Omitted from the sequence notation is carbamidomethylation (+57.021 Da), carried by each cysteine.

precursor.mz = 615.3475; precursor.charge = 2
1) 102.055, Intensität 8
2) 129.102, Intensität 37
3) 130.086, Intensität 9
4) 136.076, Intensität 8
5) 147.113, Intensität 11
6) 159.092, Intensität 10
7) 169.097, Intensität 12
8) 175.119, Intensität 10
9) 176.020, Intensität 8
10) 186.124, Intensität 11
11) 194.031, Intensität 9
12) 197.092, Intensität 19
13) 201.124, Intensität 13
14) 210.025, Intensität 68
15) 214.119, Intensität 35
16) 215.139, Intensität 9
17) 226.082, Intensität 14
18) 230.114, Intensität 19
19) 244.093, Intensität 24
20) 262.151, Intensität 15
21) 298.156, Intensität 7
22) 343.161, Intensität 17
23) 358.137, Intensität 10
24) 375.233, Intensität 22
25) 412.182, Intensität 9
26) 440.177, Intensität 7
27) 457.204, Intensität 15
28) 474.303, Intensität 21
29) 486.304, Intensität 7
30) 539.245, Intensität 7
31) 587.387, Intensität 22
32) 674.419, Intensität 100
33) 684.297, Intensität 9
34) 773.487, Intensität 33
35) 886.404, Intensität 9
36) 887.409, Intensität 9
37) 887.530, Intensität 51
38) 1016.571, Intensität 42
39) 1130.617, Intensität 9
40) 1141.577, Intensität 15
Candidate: VNENVSLVISR (confidence 0.99)
Chemical formula: C52H92N16O18; Monoisotopic mass: 1228.6776 Da; Precursor error: +2.4 ppm; Cleavages seen: 10 of 10; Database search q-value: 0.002; Neutral mass: 1228.680 Da; Termini: one end was not made by the enzyme; Order not shown by the fragments: none
Peak annotations: 102.055 = imm E, 175.119 = y1, 186.124 = a2, 197.092 = b2-17, 201.124 = SL internal, 214.119 = b2, 226.082 = NE-18 internal, 244.093 = NE internal, 262.151 = y2, 343.161 = b3, 358.137 = NEN internal, 375.233 = y3, 440.177 = b4-17, 457.204 = b4, 474.303 = y4, 539.245 = b5-17, 587.387 = y5, 674.419 = y6, 773.487 = y7, 887.530 = y8, 1016.571 = y9, 1130.617 = y10

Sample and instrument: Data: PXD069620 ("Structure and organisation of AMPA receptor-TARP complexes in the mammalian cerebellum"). The sample was taken from Sus scrofa domesticus. Protease for the digest: trypsin. Instrument: Q Exactive Plus; fragmentation: HCD.